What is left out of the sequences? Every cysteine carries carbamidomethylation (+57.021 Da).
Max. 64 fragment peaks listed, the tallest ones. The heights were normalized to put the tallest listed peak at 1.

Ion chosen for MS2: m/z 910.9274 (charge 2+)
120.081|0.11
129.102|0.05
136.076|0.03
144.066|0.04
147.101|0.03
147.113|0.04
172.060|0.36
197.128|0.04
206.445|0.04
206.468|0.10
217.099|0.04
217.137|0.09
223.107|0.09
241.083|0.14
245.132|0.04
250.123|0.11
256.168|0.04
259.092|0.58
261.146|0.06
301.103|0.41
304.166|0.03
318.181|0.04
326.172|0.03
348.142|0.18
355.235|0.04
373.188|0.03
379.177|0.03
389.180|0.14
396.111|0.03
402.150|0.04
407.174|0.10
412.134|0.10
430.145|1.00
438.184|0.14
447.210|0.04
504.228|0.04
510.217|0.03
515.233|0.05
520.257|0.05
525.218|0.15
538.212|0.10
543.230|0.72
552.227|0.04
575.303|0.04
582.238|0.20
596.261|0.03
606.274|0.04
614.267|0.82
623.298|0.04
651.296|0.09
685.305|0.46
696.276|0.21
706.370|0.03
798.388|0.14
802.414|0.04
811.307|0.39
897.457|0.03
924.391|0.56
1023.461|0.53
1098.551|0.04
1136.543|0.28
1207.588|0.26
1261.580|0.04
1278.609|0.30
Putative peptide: no confident match

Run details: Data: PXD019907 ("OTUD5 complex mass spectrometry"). Sampled organism(s): Homo sapiens. Digest: trypsin. Recorded with HCD fragmentation (instrument: Q Exactive HF).